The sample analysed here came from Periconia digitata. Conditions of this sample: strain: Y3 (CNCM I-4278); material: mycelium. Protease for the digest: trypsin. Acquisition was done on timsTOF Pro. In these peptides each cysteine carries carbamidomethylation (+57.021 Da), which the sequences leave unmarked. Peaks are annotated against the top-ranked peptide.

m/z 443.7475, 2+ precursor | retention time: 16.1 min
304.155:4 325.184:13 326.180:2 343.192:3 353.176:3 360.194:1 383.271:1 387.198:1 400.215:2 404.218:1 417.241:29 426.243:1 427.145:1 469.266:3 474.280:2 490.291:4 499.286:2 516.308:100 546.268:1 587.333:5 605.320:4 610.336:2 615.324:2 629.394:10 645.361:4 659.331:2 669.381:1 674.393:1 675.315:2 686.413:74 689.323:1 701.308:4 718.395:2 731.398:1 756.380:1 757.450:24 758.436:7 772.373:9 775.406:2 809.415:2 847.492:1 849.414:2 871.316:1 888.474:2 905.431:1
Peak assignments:
- y2, 304.155
- y3, 417.241
- y4, 516.308
- y5, 629.394
- y6, 686.413
- y7, 757.450
- y3-NH3, 400.215
- y4-NH3, 499.286
- y6-NH3, 669.381
- b4-H2O, 353.176
Peptide: EAGIVIER
Match probability: 99%
Modifications: none
Matched intensity: 73%
Bonds covered: 6 of 7
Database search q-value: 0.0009
From protein: T-complex protein 1 subunit alpha (PDIGIT_LOCUS1737, A0A9W4XKS5)
Order not shown by the fragments: E7-R8